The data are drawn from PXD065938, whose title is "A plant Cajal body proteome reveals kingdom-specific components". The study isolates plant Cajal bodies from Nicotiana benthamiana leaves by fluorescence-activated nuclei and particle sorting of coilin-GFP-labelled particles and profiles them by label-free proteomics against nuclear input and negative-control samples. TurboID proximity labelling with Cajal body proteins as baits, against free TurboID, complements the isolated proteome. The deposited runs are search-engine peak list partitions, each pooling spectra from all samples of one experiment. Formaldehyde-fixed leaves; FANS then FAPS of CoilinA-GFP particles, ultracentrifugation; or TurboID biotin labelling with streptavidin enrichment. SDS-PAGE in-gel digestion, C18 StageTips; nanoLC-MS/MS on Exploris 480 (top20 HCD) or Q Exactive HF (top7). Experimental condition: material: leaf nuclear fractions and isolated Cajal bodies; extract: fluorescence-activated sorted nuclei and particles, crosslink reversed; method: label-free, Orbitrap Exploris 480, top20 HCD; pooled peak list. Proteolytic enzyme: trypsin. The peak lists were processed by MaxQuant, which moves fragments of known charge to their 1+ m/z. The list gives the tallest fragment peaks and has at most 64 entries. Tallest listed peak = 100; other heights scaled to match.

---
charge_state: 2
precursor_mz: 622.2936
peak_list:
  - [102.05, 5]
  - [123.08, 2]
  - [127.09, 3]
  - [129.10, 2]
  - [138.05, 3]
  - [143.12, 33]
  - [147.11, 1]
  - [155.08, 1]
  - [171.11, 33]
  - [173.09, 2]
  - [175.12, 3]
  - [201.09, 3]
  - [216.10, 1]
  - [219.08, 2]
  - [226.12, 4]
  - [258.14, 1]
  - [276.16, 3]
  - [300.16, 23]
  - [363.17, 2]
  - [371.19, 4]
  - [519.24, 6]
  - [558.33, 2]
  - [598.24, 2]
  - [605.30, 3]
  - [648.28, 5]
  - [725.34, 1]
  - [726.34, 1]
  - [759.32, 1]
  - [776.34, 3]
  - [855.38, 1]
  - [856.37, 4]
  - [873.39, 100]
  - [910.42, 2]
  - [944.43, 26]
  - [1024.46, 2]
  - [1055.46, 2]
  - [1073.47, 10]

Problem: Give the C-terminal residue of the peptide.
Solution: That is lysine (K).

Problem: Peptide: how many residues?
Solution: 12 residues long.

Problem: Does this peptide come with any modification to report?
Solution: None to report.

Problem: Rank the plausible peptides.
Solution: GLEAPQEGGEEK
Estimated probability: 0.99
Also possible: none close

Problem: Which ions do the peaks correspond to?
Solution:
102.05  imm(E)
129.10  y1-H2O
143.12  a2
147.11  y1
171.11  b2
173.09  internal-EA-CO
201.09  internal-EA
226.12  internal-PQ
258.14  y2-H2O
276.16  y2
300.16  b3
371.19  b4
519.24  y5
598.24  internal-PQEGGE
648.28  y6
725.34  b7
759.32  y7-NH3
776.34  y7
855.38  y8-H2O
856.37  y8-NH3
873.39  y8
944.43  y9
1055.46  y10-H2O
1073.47  y10

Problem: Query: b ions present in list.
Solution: b2, b3, b4 and b7.